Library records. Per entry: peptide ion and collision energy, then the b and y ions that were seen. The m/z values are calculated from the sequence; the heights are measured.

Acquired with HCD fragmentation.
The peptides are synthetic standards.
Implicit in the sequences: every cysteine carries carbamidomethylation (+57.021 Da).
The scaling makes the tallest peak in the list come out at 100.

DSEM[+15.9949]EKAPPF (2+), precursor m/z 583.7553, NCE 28
166.086: 0.9 = y_1
203.066: 6.2 = b_2
263.139: 73.0 = y_2
280.166: 0.2 = y_5++
332.109: 5.7 = b_3
360.192: 100.0 = y_3
368.645: 0.9 = b_6++
404.163: 2.7 = b_7++
418.205: 3.2 = y_7++
431.229: 5.8 = y_4
452.689: 12.8 = b_8++
479.144: 5.3 = b_4
482.726: 3.2 = y_8++
501.216: 3.9 = b_9++
526.242: 0.9 = y_9++
559.324: 6.1 = y_5
608.187: 6.3 = b_5
688.366: 7.9 = y_6
736.282: 5.6 = b_6
807.319: 38.2 = b_7
835.402: 9.4 = y_7
904.372: 11.7 = b_8
964.444: 1.8 = y_8

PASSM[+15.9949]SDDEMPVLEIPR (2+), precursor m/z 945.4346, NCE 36
169.097: 36.0 = b_2
175.119: 11.4 = y_1
256.129: 22.6 = b_3
272.172: 37.8 = y_2
343.161: 6.2 = b_4
385.256: 32.8 = y_3
490.197: 1.9 = b_5
514.298: 15.7 = y_4
627.382: 23.3 = y_5
692.256: 2.4 = b_7
726.451: 6.9 = y_6
807.283: 6.0 = b_8
823.504: 100.0 = y_7
936.325: 2.0 = b_9
954.544: 31.6 = y_8
1067.366: 2.0 = b_10
1083.587: 27.4 = y_9
1198.614: 25.7 = y_10
1313.641: 15.9 = y_11
1400.673: 25.4 = y_12

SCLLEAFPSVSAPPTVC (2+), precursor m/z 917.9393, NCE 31
179.048: 17.6 = y_1
248.070: 6.6 = b_2
278.117: 11.0 = y_2
361.154: 11.1 = b_3
474.238: 4.0 = b_4
476.217: 7.5 = y_4
573.270: 100.0 = y_5
603.281: 5.2 = b_5
644.307: 7.1 = y_6
674.318: 9.9 = b_6
731.339: 1.4 = y_7
821.386: 11.1 = b_7
1014.492: 14.8 = y_10
1104.539: 1.3 = b_10
1161.561: 1.1 = y_11

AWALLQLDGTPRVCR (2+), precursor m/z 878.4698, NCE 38
175.119: 16.3 = y_1
258.124: 70.6 = b_2
329.161: 100.0 = b_3
335.150: 5.1 = y_2
423.224: 52.6 = y_7++
434.218: 6.1 = y_3
442.245: 24.0 = b_4
480.738: 2.1 = y_8++
537.280: 2.3 = y_9++
555.329: 7.7 = b_5
601.309: 4.0 = y_10++
657.851: 6.9 = y_11++
683.388: 2.4 = b_6
687.372: 4.4 = y_5
714.393: 5.9 = y_12++
749.912: 5.6 = y_13++
788.420: 0.6 = y_6
796.472: 1.7 = b_7
842.951: 2.5 = y_14++
845.441: 26.0 = y_7
911.499: 1.8 = b_8
960.468: 3.7 = y_8
1073.552: 3.7 = y_9
1201.611: 2.3 = y_10
1314.695: 2.1 = y_11
1322.722: 0.8 = b_12

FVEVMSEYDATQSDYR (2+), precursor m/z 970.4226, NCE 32
175.119: 10.5 = y_1
247.144: 65.9 = b_2
338.182: 71.4 = y_2
376.187: 81.6 = b_3
453.209: 4.9 = y_3
475.255: 20.4 = b_4
540.241: 11.6 = y_4
606.296: 2.3 = b_5
668.300: 11.8 = y_5
769.348: 18.7 = y_6
822.370: 3.6 = b_7
840.385: 47.2 = y_7
955.412: 34.5 = y_8
1100.460: 2.2 = b_9
1118.475: 58.7 = y_9
1247.517: 28.6 = y_10
1334.550: 100.0 = y_11
1465.590: 77.1 = y_12
1564.658: 27.6 = y_13
1693.701: 16.0 = y_14

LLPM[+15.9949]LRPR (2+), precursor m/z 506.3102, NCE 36
175.119: 49.1 = y_1
227.175: 23.0 = b_2
271.182: 9.0 = y_4++
272.172: 14.8 = y_2
393.226: 100.0 = y_6++
449.768: 11.0 = y_7++
541.357: 8.7 = y_4
688.392: 3.0 = y_5
785.445: 27.3 = y_6

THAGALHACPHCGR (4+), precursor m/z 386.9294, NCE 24
175.119: 1.7 = y_1
196.589: 1.4 = y_3++
232.140: 5.9 = y_2
239.114: 34.8 = b_2
265.119: 5.0 = y_4++
310.151: 4.6 = b_3
313.645: 20.1 = y_5++
332.141: 40.0 = y_8+++
344.680: 6.4 = b_7++
367.172: 3.5 = b_4
369.836: 11.7 = y_9+++
380.198: 1.2 = b_8++
385.182: 3.3 = b_11+++
392.171: 35.8 = y_3
393.515: 8.4 = y_10+++
393.660: 7.6 = y_6++
412.522: 28.5 = y_11+++
429.179: 29.2 = y_7++
436.201: 100.0 = y_12+++
438.210: 15.9 = b_5
438.526: 0.5 = b_12+++
457.533: 0.5 = b_13+++
460.214: 2.8 = b_9++
481.888: 12.5 = y_13+++
497.708: 44.8 = y_8++
529.230: 5.7 = y_4
551.294: 9.4 = b_6
554.250: 5.8 = y_9++
577.270: 0.3 = b_11++
589.769: 3.3 = y_10++
618.280: 7.9 = y_11++
626.283: 22.6 = y_5
653.798: 1.7 = y_12++
688.353: 0.2 = b_7
786.313: 5.4 = y_6
857.351: 3.8 = y_7
919.420: 0.2 = b_9
994.409: 0.2 = y_8

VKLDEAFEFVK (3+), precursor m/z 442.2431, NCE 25
147.113: 38.5 = y_1
197.128: 2.1 = y_3++
228.171: 13.0 = b_2
228.644: 5.6 = b_4++
246.181: 26.5 = y_2
261.650: 1.6 = y_4++
293.166: 14.3 = b_5++
328.684: 16.5 = b_6++
335.184: 51.0 = y_5++
341.255: 2.4 = b_3
370.703: 6.4 = y_6++
393.250: 61.1 = y_3
402.219: 1.5 = b_7++
456.282: 12.8 = b_4
466.740: 1.4 = b_8++
522.292: 100.0 = y_4
540.274: 2.0 = b_9++
585.324: 30.2 = b_5
613.327: 26.8 = y_10++
656.361: 48.1 = b_6
669.361: 95.8 = y_5
740.398: 14.9 = y_6
803.430: 7.0 = b_7
869.440: 2.9 = y_7
932.472: 3.1 = b_8
984.467: 2.8 = y_8
1079.541: 3.2 = b_9
1097.551: 1.0 = y_9

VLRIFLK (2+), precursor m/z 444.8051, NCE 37
147.113: 52.8 = y_1
213.160: 7.2 = b_2
241.676: 1.2 = b_4++
260.197: 12.6 = y_2
315.210: 1.6 = b_5++
369.261: 45.5 = b_3
395.271: 2.0 = y_6++
407.265: 3.3 = y_3
482.345: 30.5 = b_4
520.349: 2.2 = y_4
629.413: 100.0 = b_5
676.450: 12.7 = y_5
742.497: 22.9 = b_6
789.535: 18.8 = y_6

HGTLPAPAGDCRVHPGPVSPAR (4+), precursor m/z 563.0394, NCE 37
175.119: 19.2 = y_1
195.088: 42.8 = b_2
253.640: 7.0 = b_5++
296.135: 26.4 = b_3
313.685: 32.6 = y_6++
342.195: 7.3 = y_7++
343.209: 13.5 = y_3
390.722: 35.5 = y_8++
409.219: 100.0 = b_4
430.241: 47.3 = y_4
444.903: 4.7 = y_12+++
506.272: 5.4 = b_5
529.309: 17.6 = y_5
541.932: 6.7 = b_16+++
558.283: 35.2 = y_16+++
577.309: 44.2 = b_6
617.293: 12.7 = b_12++
626.362: 46.1 = y_6
666.851: 58.3 = y_12++
683.383: 63.3 = y_7
724.365: 6.2 = y_13++
735.357: 23.0 = b_14++
752.875: 22.3 = y_14++
780.436: 37.4 = y_8
788.394: 45.1 = y_15++
836.920: 84.0 = y_16++
872.439: 11.5 = y_17++
917.448: 9.7 = b_10
920.965: 21.9 = y_18++

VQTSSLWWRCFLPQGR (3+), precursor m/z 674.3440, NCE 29
175.119: 2.2 = y_1
228.134: 19.2 = b_2
329.182: 2.1 = b_3
457.252: 8.4 = y_4
517.272: 1.6 = y_8++
570.336: 1.2 = y_5
610.311: 6.1 = y_9++
652.814: 1.0 = b_10++
703.351: 9.0 = y_10++
759.893: 4.2 = y_11++
803.409: 8.3 = y_12++
846.925: 20.8 = y_13++
877.435: 0.9 = y_7
897.449: 100.0 = y_14++
961.478: 8.3 = y_15++

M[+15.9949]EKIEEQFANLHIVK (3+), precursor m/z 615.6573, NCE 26
147.113: 37.3 = y_1
246.181: 29.7 = y_2
277.085: 11.0 = b_2
305.208: 1.5 = y_5++
324.157: 2.2 = b_5++
359.265: 16.4 = y_3
362.229: 9.9 = y_6++
388.678: 13.2 = b_6++
397.748: 24.1 = y_7++
405.180: 5.0 = b_3
452.708: 66.7 = b_7++
471.282: 27.9 = y_8++
496.324: 32.9 = y_4
518.264: 9.9 = b_4
526.242: 26.1 = b_8++
535.311: 8.7 = y_9++
561.760: 12.1 = b_9++
599.833: 4.8 = y_10++
609.408: 21.7 = y_5
618.782: 10.0 = b_10++
647.307: 15.9 = b_5
664.354: 5.9 = y_11++
675.324: 7.4 = b_11++
720.896: 14.0 = y_12++
723.451: 80.1 = y_6
743.853: 26.4 = b_12++
776.349: 32.5 = b_6
784.943: 12.6 = y_13++
794.488: 100.0 = y_7
800.395: 28.7 = b_13++
849.465: 3.6 = y_14++
849.930: 36.0 = b_14++
904.408: 62.1 = b_7
941.557: 57.0 = y_8
1051.476: 6.4 = b_8
1069.615: 3.3 = y_9
1122.514: 2.7 = b_9
1349.641: 2.7 = b_11